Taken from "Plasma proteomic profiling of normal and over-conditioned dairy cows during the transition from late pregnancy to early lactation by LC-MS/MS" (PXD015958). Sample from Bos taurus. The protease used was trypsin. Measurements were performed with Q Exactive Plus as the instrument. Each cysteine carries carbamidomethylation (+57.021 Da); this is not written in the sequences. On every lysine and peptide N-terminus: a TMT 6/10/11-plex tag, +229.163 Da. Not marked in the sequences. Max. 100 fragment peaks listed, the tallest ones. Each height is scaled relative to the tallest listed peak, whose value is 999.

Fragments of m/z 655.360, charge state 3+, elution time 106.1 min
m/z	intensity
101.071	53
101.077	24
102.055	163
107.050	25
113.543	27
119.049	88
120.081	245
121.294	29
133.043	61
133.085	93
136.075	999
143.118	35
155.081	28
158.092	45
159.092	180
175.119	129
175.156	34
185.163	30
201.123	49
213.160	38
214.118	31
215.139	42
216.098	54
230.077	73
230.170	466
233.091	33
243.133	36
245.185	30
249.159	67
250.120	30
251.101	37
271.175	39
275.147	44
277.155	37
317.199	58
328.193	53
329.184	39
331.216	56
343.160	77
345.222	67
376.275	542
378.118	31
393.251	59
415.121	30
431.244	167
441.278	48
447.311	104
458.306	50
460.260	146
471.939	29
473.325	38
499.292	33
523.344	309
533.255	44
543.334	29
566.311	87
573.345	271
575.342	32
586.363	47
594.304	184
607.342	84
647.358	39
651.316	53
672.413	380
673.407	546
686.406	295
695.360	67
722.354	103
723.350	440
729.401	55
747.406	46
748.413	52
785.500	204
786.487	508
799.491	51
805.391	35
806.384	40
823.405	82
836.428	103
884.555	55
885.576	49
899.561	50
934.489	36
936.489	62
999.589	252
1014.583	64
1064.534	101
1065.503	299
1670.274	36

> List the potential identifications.
SNYELNDILSQLGIR [almost certain, 99%]

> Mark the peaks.
y1 (175.119) | y3 (345.222) | y4 (458.306) | y5 (586.363) | y6 (673.407) | y7 (786.487) | y8 (899.561) | y9 (1014.583) | b1 (317.199) | b2 (431.244) | b3 (594.304) | b4 (723.350) | b5 (836.428) | b7 (1065.503) | y1-17 (158.092) | y2-17 (271.175) | y3-17 (328.193) | y4-17 (441.278) | y9-17^2+ (499.292) | a3 (566.311) | LND internal (343.160) | imm. Q (101.071) | imm. E (102.055) | imm. Y (136.075) | intact tag (230.170)
Probably co-isolated: TELVLVNYIYFK (3+), giving y1 (376.275) | b2 (460.260) | y2 (523.344) | b3 (573.345) | b4 (672.413) | y3 (686.406) | y4 (799.491) | b6 (884.555)